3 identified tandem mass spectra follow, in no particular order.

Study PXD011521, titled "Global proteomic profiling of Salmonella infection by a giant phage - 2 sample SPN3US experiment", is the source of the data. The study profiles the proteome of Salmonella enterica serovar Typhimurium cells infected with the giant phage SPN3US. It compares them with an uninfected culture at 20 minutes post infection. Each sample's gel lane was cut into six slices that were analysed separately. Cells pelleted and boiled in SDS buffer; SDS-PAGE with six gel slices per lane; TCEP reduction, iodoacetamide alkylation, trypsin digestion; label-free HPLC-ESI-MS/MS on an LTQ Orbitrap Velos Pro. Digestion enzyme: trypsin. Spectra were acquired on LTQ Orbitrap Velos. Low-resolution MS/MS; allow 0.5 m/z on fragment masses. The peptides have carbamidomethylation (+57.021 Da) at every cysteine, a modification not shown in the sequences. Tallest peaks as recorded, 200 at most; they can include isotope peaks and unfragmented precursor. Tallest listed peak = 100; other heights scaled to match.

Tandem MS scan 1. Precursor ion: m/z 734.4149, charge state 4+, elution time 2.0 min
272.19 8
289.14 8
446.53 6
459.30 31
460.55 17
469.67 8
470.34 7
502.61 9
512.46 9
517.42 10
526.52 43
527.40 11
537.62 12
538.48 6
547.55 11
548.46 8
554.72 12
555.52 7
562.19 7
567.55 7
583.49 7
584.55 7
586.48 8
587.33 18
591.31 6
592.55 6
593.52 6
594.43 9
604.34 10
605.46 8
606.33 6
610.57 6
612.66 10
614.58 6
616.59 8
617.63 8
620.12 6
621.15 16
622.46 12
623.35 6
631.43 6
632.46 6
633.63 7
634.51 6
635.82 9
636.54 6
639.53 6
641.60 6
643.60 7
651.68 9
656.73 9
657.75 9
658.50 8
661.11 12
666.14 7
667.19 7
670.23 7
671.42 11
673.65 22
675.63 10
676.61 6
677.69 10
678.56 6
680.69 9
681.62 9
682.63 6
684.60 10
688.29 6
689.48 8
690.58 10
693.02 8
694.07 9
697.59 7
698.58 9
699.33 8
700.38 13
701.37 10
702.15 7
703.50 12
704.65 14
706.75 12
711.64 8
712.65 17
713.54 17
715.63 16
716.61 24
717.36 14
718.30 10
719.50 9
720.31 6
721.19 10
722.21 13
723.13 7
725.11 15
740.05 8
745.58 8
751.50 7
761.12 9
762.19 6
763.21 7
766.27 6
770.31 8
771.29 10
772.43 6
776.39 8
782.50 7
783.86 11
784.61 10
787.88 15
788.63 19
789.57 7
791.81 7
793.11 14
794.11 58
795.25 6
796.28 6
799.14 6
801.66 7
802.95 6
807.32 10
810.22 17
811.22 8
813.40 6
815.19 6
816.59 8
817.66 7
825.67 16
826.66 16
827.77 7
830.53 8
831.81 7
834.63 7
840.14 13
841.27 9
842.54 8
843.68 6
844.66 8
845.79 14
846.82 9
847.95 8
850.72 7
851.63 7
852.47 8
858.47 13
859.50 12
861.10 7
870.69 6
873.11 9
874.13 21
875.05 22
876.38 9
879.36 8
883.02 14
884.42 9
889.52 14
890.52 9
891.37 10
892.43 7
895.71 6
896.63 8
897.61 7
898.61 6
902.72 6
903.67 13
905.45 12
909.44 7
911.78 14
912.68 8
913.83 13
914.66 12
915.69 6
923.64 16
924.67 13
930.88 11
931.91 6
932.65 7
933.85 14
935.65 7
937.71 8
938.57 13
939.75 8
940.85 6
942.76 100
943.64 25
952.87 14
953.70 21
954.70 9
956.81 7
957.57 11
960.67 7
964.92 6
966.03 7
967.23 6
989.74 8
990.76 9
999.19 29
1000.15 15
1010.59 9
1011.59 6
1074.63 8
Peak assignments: {"289.14": "y_2", "459.30": "y_4", "526.52": "b_11++", "587.33": "y_5", "684.60": "b_15++", "700.38": "y_6", "858.47": "y_8", "938.57": "b_10", "939.75": "b_10 isotope", "942.76": "y_19++", "957.57": "y_9", "989.74": "b_21++", "999.19": "y_20++"}
Assignment: KVPGISAATILGDGSVALIVDVSALQGLNR, probability 0.90
Calculated monoisotopic mass: 2933.6550 Da
Precursor error: -8.3 ppm
Precursor neutral mass: 2933.630 Da

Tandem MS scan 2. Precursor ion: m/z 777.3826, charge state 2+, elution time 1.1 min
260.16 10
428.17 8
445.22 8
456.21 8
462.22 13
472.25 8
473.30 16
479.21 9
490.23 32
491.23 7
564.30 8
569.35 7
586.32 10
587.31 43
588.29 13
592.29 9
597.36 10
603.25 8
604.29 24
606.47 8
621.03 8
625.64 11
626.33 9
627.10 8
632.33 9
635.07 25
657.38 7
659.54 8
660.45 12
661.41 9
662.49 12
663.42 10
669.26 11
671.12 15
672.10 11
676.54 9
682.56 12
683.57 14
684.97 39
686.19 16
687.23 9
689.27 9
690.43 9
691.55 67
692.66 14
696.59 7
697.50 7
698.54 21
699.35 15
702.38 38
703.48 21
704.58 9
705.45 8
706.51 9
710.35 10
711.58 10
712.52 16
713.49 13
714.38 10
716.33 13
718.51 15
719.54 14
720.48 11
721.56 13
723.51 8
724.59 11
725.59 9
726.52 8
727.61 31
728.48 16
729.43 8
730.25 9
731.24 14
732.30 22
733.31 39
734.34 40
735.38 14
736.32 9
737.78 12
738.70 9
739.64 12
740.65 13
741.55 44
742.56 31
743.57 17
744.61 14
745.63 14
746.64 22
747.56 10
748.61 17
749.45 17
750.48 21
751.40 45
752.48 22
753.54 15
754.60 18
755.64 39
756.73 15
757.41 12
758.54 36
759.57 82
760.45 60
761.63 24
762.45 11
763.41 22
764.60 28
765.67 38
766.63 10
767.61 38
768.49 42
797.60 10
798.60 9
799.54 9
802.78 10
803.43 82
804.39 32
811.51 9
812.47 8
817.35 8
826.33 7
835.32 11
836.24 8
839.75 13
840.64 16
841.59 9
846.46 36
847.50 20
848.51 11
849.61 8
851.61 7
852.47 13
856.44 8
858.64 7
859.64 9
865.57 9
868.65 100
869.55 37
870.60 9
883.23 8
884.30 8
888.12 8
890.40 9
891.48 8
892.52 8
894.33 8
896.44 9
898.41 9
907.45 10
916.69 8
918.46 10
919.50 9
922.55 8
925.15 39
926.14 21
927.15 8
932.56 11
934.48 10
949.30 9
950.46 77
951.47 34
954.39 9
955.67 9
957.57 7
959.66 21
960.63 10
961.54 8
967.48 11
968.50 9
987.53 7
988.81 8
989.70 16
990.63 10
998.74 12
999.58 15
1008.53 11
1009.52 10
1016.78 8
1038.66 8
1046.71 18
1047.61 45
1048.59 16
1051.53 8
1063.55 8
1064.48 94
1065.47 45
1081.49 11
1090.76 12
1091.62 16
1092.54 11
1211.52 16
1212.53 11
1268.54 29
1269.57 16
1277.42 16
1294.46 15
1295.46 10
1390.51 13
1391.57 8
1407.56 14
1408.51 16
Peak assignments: {"260.16": "y_2", "462.22": "a_5", "472.25": "b_5-H2O", "473.30": "y_4", "490.23": "b_5", "491.23": "b_5 isotope", "569.35": "y_5-H2O", "586.32": "b_6-H2O", "587.31": "y_5", "588.29": "y_5 isotope", "604.29": "b_6", "691.55": "y_12++", "702.38": "y_6", "703.48": "y_6 isotope", "733.31": "b_7-H2O", "734.34": "b_7-NH3", "735.38": "b_7-NH3 isotope", "751.40": "b_7", "752.48": "b_7 isotope", "768.49": "precursor-H2O++", "803.43": "y_7", "804.39": "y_7 isotope", "835.32": "b_8-NH3", "950.46": "y_8", "951.47": "y_8 isotope", "967.48": "b_9", "1063.55": "b_10-H2O", "1064.48": "y_9", "1065.47": "y_9 isotope", "1081.49": "b_10", "1211.52": "y_10", "1212.53": "y_10 isotope", "1268.54": "y_11", "1269.57": "y_11 isotope", "1294.46": "b_12", "1295.46": "b_12 isotope", "1407.56": "b_13"}
Assignment: GDIGFNFTDNNVIK, probability 0.99
Calculated monoisotopic mass: 1552.7522 Da
Precursor error: -1.0 ppm
Precursor neutral mass: 1552.751 Da

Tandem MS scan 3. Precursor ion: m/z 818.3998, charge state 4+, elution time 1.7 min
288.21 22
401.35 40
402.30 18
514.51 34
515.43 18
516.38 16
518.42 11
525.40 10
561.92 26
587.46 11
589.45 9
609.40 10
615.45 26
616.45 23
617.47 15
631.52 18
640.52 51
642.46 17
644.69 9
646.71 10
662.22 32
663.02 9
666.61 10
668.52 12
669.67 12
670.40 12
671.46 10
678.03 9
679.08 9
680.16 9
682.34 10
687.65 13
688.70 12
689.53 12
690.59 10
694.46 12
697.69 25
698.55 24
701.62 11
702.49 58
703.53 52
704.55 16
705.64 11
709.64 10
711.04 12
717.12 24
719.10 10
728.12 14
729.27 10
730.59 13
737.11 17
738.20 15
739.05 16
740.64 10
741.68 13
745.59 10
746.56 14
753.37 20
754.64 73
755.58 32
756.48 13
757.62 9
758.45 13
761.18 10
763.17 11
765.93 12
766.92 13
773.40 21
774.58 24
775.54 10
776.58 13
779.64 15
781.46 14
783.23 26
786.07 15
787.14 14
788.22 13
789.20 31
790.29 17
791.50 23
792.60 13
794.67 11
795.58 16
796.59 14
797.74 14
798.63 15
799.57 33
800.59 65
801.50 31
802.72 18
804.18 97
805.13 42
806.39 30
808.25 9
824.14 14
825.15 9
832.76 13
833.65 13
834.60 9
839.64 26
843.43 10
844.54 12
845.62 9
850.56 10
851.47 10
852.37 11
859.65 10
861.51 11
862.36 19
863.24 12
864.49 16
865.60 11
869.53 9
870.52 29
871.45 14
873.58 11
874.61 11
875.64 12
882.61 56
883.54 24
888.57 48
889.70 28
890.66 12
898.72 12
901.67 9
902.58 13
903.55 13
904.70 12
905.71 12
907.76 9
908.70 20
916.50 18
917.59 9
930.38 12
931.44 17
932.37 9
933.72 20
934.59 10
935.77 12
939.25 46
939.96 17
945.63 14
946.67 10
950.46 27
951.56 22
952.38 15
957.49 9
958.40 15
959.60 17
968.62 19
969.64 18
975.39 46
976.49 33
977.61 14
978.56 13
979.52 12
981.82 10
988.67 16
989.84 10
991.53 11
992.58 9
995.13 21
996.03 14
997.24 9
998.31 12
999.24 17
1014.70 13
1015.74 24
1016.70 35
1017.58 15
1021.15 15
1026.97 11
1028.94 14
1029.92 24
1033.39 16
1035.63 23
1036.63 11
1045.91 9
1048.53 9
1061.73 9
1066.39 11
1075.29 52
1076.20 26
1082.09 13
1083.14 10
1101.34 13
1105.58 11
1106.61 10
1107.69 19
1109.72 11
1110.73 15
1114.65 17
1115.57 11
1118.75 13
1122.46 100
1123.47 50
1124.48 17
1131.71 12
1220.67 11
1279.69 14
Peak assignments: {"288.21": "y_2", "401.35": "y_3", "514.51": "y_4", "615.45": "y_5", "640.52": "y_11++", "702.49": "y_6", "754.64": "y_13++", "804.18": "y_14++", "839.64": "y_15++", "862.36": "b_8", "863.24": "b_8 isotope", "882.61": "b_17++", "888.57": "y_8", "889.70": "y_8 isotope", "933.72": "y_17++", "939.25": "b_18++", "957.49": "b_9-H2O", "975.39": "b_9", "976.49": "b_9 isotope", "1035.63": "y_9", "1036.63": "y_9 isotope", "1075.29": "y_20++", "1122.46": "b_10", "1123.47": "b_10 isotope", "1279.69": "y_11"}
Assignment: GINESDM[Oxidation]VLM[Oxidation]PDASTAVIDPFFADSTLIIR, probability 0.99
Calculated monoisotopic mass: 3269.5836 Da
Precursor error: -4.1 ppm
Precursor neutral mass: 3269.570 Da